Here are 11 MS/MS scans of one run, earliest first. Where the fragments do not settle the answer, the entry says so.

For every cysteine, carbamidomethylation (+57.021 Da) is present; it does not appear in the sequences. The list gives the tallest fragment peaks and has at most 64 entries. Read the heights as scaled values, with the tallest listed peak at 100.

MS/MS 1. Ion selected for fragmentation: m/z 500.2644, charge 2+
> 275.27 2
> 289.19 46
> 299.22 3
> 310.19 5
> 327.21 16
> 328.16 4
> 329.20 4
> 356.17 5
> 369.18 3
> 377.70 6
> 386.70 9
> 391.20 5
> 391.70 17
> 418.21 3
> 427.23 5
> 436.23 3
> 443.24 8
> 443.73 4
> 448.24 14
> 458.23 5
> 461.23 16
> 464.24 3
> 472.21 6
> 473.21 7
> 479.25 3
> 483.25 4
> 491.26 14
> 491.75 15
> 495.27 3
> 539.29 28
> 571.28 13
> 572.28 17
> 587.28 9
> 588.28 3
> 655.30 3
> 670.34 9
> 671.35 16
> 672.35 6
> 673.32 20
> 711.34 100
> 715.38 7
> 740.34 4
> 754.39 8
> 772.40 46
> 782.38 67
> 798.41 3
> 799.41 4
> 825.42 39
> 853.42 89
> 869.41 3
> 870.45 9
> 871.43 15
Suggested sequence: LGRPDGDAAK
Probability: 0.99
Alternatives: -
PTMs: none; Elemental formula: C41H70N14O15; Theoretical neutral mass: 998.5145 Da; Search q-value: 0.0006
Assignments:
| m/z | ion |
|---|---|
| 711.34 | b7 |
| 853.42 | b9 |
| 782.38 | b8 |
| 289.19 | y3 |
| 825.42 | a9 |
| 539.29 | b5 |
| 673.32 | y7 |
| 391.70 | b8^2 |
| 461.23 | y5 |
| 327.21 | b3 |
| 491.75 | precursor-NH3^2 |
| 491.26 | precursor-H2O^2 |
| 754.39 | a8 |
| 356.17 | b7^2 |
| 310.19 | b3-NH3 |
| 869.41 | y9-NH3 |
| 655.30 | y7-H2O |
| 418.21 | b9-H2O^2 |
| 299.22 | a3 |

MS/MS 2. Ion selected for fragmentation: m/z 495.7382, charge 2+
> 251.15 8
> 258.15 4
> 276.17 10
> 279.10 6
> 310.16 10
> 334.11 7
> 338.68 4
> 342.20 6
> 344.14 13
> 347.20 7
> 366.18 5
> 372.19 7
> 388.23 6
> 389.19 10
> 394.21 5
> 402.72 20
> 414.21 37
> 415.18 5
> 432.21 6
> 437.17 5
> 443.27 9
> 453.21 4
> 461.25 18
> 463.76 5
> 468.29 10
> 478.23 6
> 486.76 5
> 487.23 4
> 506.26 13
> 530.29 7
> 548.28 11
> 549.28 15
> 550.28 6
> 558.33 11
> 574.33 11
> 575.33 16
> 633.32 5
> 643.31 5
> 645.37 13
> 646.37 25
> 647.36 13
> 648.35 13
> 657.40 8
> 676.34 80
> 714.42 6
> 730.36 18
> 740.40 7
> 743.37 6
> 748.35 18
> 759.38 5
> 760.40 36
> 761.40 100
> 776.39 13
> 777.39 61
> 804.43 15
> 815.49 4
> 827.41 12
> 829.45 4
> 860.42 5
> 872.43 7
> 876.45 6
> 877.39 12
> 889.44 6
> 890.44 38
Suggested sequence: YPSHDIMK
Probability: 0.90
Alternatives: -
PTMs: none; Elemental formula: C44H67N11O13S; Theoretical neutral mass: 989.4641 Da; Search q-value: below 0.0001; Organism: Myxococcus xanthus
Assignments:
| m/z | ion |
|---|---|
| 414.21 | y7^2 |
| 730.36 | y6 |
| 506.26 | y4 |
| 827.41 | y7 |
| 643.31 | y5 |
| 487.23 | precursor-NH3^2 |
Likely co-fragmented peptide: VEDALNATR (2+), giving y2 276.17, b3 344.14, y3 347.20, b4 415.18, y4 461.25, y5 574.33, y6 645.37, y7 760.40, y8 889.44

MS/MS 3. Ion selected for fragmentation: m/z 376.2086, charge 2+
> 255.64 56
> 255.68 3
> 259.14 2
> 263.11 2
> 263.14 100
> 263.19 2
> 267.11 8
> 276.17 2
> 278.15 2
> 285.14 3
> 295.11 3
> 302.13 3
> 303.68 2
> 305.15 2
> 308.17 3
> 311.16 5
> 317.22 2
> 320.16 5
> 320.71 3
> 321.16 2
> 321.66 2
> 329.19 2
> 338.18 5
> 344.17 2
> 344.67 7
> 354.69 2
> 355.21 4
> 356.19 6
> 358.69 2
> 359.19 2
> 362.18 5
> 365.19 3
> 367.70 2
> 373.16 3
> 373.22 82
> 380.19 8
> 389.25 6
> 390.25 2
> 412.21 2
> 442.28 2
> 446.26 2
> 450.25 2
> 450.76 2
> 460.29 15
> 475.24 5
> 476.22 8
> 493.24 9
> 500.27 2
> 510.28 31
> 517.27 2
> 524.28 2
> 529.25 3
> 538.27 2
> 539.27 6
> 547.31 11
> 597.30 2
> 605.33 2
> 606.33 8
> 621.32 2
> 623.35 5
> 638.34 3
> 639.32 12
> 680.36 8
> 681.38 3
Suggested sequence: AGYATLR
Probability: 0.90
Alternatives: -
PTMs: none; Elemental formula: C33H54N10O10; Theoretical neutral mass: 750.4024 Da; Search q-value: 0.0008
Assignments:
| m/z | ion |
|---|---|
| 460.29 | y4 |
| 680.36 | y6 |
| 606.33 | y5-NH3 |
| 389.25 | y3 |
| 623.35 | y5 |
| 442.28 | y4-H2O |
| 605.33 | y5-H2O |
| 367.70 | precursor-NH3^2 |

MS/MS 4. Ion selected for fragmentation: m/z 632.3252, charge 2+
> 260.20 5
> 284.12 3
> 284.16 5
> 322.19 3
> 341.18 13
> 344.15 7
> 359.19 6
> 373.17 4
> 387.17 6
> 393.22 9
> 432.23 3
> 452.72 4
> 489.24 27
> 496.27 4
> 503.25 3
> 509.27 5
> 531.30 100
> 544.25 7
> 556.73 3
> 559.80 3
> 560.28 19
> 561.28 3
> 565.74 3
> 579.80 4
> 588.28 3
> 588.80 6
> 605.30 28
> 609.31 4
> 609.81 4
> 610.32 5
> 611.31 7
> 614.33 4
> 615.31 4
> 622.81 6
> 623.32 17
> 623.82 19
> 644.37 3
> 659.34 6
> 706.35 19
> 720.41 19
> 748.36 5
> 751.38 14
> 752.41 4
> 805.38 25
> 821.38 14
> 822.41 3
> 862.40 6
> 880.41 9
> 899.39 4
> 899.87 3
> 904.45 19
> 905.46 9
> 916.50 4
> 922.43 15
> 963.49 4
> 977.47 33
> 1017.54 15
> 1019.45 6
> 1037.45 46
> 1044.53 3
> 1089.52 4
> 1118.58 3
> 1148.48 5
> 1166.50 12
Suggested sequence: IVEYGPPDAFR
Probability: 0.60
Alternatives: GTRPTTAEQFR (confidence 0.05)
Assignments, taking the likeliest candidate:
| m/z | ion |
|---|---|
| 605.30 | y5 |
| 623.82 | precursor-NH3^2 |
| 904.45 | y8-H2O |
| 623.32 | precursor-H2O^2 |
| 922.43 | y8 |
| 393.22 | y3 |
| 659.34 | b6 |
| 1089.52 | b10 |
| 452.72 | y8-H2O^2 |
| 588.28 | y5-NH3 |
| 322.19 | y2 |

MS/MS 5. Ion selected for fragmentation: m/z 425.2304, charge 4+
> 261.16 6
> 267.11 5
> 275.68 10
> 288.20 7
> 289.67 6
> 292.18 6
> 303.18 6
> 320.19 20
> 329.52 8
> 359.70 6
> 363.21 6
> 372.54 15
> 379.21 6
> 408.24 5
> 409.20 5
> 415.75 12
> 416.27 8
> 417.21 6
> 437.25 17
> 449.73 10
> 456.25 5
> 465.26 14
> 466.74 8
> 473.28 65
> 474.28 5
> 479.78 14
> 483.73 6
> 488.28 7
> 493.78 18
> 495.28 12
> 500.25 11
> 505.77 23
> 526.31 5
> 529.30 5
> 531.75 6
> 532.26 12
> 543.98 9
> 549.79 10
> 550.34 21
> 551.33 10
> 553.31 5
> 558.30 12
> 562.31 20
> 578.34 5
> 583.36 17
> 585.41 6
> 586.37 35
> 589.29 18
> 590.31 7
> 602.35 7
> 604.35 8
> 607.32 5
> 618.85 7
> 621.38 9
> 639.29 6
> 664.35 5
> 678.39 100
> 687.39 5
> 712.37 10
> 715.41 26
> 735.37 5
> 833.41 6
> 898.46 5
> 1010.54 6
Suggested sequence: TLSNLAVTWHNEGKK
Probability: 0.90
Alternatives: -
PTMs: none; Elemental formula: C75H120N22O23; Theoretical neutral mass: 1696.8897 Da; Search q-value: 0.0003
Assignments:
| m/z | ion |
|---|---|
| 500.25 | y8^2 |
| 712.37 | y6 |
| 549.79 | y9^2 |
| 449.73 | y7^2 |
| 529.30 | b5 |
| 898.46 | y7 |
Likely co-fragmented peptide: AKQHLIGTHEIGLQR (4+), giving y2 303.18, b4 465.26, y4 473.28, b5 578.34, y5 586.37, y6 715.41, y9 1010.54

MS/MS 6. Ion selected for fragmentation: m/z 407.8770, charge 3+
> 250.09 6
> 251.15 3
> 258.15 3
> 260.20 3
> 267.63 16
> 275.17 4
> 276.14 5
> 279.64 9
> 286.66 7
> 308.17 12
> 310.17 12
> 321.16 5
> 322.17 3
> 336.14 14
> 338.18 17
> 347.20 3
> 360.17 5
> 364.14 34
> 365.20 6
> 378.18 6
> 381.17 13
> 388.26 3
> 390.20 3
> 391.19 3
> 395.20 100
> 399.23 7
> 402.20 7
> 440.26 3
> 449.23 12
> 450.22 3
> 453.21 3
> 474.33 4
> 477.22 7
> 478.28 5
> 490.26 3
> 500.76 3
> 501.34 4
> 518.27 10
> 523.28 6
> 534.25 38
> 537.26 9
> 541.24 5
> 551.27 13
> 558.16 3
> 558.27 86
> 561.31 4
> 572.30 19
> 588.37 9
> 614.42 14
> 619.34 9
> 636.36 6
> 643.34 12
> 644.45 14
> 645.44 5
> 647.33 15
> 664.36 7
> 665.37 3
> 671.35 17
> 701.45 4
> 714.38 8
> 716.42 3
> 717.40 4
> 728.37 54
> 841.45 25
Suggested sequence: WGHIGLYGYR
Probability: 0.99
Alternatives: -
PTMs: none; Elemental formula: C59H80N16O13; Theoretical neutral mass: 1220.6091 Da; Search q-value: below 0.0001; Organism: Myxococcus xanthus
Assignments:
| m/z | ion |
|---|---|
| 395.20 | y3 |
| 558.27 | y4 |
| 728.37 | y6 |
| 841.45 | y7 |
| 671.35 | y5 |
| 338.18 | y2 |
| 381.17 | b3 |
| 551.27 | b5 |
| 308.17 | int(GHI) |
| 518.27 | y9^2 |
| 279.64 | y4^2 |
| 664.36 | b6 |
| 402.20 | precursor-NH3^3 |
| 378.18 | y3-NH3 |
| 636.36 | a6 |
| 365.20 | int(GHIG) |
| 523.28 | a5 |
| 276.14 | b5^2 |
| 541.24 | y4-NH3 |
| 321.16 | y2-NH3 |
| 251.15 | int(HI) |

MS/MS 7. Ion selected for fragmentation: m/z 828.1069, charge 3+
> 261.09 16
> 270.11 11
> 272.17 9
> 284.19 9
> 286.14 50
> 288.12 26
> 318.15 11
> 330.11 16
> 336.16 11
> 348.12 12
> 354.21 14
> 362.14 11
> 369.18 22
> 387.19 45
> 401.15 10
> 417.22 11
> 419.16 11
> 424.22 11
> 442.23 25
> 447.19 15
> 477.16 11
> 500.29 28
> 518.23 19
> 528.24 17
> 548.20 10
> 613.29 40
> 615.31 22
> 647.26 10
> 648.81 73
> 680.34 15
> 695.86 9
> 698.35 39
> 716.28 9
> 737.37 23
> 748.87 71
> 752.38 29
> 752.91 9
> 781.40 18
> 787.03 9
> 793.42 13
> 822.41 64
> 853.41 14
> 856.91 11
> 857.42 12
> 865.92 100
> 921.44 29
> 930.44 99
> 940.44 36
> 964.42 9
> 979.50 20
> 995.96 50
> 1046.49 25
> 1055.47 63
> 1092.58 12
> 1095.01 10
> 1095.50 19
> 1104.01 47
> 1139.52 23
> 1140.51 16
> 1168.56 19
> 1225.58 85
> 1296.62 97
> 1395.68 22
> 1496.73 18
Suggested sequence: AASEAHLLKPGTDVLLEGEAHAPR
Probability: 0.90
Alternatives: -
PTMs: none; Elemental formula: C108H176N32O35; Theoretical neutral mass: 2481.2976 Da; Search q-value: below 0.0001; Organism: Myxococcus xanthus
Assignments:
| m/z | ion |
|---|---|
| 737.37 | y7 |
| 979.50 | y9 |
| 781.40 | y15^2 |
| 680.34 | b7 |
| 793.42 | b8 |
| 1092.58 | y10 |
| 695.86 | b14^2 |
| 272.17 | y2 |

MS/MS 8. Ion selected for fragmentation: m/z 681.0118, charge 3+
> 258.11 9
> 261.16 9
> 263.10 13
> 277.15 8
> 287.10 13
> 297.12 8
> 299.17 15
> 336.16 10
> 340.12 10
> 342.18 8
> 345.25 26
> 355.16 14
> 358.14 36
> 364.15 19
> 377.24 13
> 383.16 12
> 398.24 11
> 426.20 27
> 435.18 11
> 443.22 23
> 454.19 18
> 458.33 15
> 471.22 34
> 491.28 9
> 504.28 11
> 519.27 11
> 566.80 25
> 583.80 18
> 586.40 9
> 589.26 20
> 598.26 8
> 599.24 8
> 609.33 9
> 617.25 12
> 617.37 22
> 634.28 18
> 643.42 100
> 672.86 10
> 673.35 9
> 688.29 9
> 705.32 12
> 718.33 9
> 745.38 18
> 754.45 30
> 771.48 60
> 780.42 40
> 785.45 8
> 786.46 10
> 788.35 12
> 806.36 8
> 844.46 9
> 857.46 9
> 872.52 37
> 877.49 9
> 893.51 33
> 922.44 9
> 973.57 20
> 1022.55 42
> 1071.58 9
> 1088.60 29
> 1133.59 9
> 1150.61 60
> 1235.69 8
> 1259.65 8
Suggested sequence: AGNDLYATFDTTQGQIVVK
Probability: 0.99
Alternatives: -
PTMs: none; Elemental formula: C90H141N23O31; Theoretical neutral mass: 2040.0164 Da; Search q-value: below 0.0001
Assignments:
| m/z | ion |
|---|---|
| 643.42 | y6 |
| 771.48 | y7 |
| 872.52 | y8 |
| 358.14 | b4 |
| 471.22 | b5 |
| 754.45 | y7-NH3 |
| 1088.60 | y10 |
| 345.25 | y3 |
| 443.22 | a5 |
| 973.57 | y9 |
| 364.15 | int(TFD) |
| 454.19 | b5-NH3 |
| 634.28 | b6 |
| 458.33 | y4 |
| 299.17 | int(GQI) |
| 287.10 | int(GND) |
| 263.10 | int(FD) |
| 617.25 | b6-NH3 |
| 705.32 | b7 |
| 788.35 | b8-H2O |
| 398.24 | int(GQIV) |
| 336.16 | int(YAT) |
| 340.12 | b4-H2O |
| 609.33 | y11-H2O^2 |
| 688.29 | b7-NH3 |
| 1071.58 | y10-NH3 |
| 586.40 | y5 |
| 277.15 | int(LY) |
| 806.36 | b8 |
| 1235.69 | y11 |

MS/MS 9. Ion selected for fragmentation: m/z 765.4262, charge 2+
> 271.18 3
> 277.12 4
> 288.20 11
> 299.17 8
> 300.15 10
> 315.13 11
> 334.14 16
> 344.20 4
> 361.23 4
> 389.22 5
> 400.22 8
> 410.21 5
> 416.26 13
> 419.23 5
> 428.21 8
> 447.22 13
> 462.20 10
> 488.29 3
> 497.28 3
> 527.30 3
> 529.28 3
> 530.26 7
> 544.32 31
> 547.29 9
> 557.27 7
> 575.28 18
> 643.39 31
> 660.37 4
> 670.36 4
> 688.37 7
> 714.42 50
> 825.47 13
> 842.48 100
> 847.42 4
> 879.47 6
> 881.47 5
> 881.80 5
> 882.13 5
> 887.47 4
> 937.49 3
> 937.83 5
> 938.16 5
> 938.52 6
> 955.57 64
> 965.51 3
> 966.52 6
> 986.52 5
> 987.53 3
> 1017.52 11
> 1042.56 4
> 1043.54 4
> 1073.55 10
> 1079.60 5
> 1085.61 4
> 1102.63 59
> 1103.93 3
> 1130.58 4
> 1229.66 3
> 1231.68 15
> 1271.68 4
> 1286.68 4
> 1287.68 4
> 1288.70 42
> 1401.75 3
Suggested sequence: M(+15.99)TNVLILGAGGQIAR
Probability: 0.90
Alternatives: -
PTMs: oxidation on M1; Elemental formula: C65H116N20O20S; Theoretical neutral mass: 1528.8395 Da; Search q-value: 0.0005; Organism: Myxococcus xanthus
Assignments:
| m/z | ion |
|---|---|
| 842.48 | y9 |
| 955.57 | y10 |
| 544.32 | y5 |
| 575.28 | b5 |
| 825.47 | y9-NH3 |
| 462.20 | b4 |
| 547.29 | a5 |
| 299.17 | int(GQI) |
| 557.27 | b5-H2O |
| 688.37 | b6 |
| 986.52 | b10 |
| 670.36 | b6-H2O |
| 660.37 | a6 |
| 1043.54 | b11 |
| 527.30 | y5-NH3 |

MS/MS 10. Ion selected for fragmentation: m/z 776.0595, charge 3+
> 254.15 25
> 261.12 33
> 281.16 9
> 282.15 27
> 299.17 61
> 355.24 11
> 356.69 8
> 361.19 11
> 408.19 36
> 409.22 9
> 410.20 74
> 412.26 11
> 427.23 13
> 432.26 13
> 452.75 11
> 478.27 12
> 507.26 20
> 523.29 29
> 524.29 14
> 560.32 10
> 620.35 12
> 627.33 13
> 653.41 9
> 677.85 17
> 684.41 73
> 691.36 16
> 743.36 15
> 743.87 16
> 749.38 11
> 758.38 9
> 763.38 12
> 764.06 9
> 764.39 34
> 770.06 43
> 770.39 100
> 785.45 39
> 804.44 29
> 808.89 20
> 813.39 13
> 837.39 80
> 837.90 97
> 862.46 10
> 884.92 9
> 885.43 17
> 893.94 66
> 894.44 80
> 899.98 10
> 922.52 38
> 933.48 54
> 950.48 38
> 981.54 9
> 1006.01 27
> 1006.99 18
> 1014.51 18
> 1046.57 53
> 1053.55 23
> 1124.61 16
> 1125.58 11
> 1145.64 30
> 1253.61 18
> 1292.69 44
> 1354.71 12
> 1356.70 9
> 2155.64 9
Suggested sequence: QGIQLLGMMTEAMHTPLLADR
Probability: 0.99
Alternatives: -
PTMs: none; Elemental formula: C99H168N28O30S3; Theoretical neutral mass: 2325.1643 Da; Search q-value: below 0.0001
Assignments:
| m/z | ion |
|---|---|
| 770.39 | precursor-NH3^3 |
| 837.90 | y15^2 iso1 |
| 837.39 | y15^2 |
| 894.44 | y16^2 iso1 |
| 410.20 | b4-NH3 |
| 684.41 | y6 |
| 893.94 | y16^2 |
| 299.17 | b3 |
| 770.06 | precursor-H2O^3 |
| 785.45 | y7 |
| 950.48 | y17^2 |
| 922.52 | y8 |
| 523.29 | b5-NH3 |
| 282.15 | b3-NH3 |
| 1006.01 | y18-NH3^2 |
| 1053.55 | y9 |
| 808.89 | y14^2 |
| 1253.61 | y11 |
| 1014.51 | y18^2 |
| 677.85 | y12^2 |
| 885.43 | y16-NH3^2 |
| 743.87 | y13^2 iso1 |
| 1124.61 | y10 |
| 743.36 | y13^2 |
| 427.23 | b4 |
| 627.33 | y11^2 |
| 361.19 | y3 |
| 412.26 | int(GIQL) |
| 355.24 | int(IQL) |
| 452.75 | y8-H2O^2 |
| 653.41 | b6 |
| 281.16 | b3-H2O |
| 409.22 | b4-H2O |
| 884.92 | y16-H2O^2 |

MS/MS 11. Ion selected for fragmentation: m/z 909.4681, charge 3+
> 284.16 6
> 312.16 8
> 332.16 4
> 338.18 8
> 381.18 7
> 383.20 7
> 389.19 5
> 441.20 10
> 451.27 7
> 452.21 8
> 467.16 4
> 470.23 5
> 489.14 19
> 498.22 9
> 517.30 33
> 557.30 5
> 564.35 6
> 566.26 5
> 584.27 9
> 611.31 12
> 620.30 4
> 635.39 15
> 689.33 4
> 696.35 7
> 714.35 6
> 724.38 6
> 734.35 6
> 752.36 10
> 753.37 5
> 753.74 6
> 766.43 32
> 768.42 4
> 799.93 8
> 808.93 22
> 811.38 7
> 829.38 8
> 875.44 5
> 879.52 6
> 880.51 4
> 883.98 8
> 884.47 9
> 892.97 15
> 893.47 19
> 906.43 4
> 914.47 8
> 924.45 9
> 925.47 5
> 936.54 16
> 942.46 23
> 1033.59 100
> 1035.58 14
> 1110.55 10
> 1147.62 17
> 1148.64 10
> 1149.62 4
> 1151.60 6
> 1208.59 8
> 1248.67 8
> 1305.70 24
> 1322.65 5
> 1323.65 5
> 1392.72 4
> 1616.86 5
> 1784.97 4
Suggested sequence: SMIGPDIDIPAPDVGTNPGIMALLYR
Probability: 0.99
Alternatives: -
PTMs: none; Elemental formula: C121H196N30O37S2; Theoretical neutral mass: 2725.3819 Da; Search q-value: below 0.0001
Assignments:
| m/z | ion |
|---|---|
| 1033.59 | y9 |
| 517.30 | y9^2 |
| 766.43 | y6 |
| 1305.70 | y12 |
| 942.46 | b9 |
| 808.93 | y15^2 |
| 893.47 | y17^2 iso1 |
| 1147.62 | y10 |
| 936.54 | y8 |
| 635.39 | y5 |
| 892.97 | y17^2 |
| 441.20 | int(PDID) |
| 1110.55 | b11 |
| 884.47 | y17-NH3^2 |
| 924.45 | b9-H2O |
| 338.18 | y2 |
| 312.16 | int(PDV) |
| 883.98 | y17-H2O^2 |
| 829.38 | b8 |
| 799.93 | y15-H2O^2 |
| 1248.67 | y11 |
| 383.20 | int(IGPD) |
| 696.35 | b7-H2O |
| 451.27 | y3 |
| 381.18 | int(PAPD) |
| 811.38 | b8-H2O |
| 564.35 | y4 |
| 879.52 | y7 |
| 714.35 | b7 |
| 1616.86 | y15 |
| 1322.65 | b13 |
| 389.19 | b4 |
| 332.16 | b3 |

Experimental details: organism=Myxococcus xanthus. Conditions of this sample: material: cells; treatment: biotin 100 µM and cephalexin 35 µg/ml; time: 4 h; medium: 1% CTT liquid medium; extract: streptavidin enrichment of biotinylated proteins, on-bead tryptic digest. Proteins were proteolysed with trypsin. Note that the data were acquired on Orbitrap Exploris 480 with HCD fragmentation.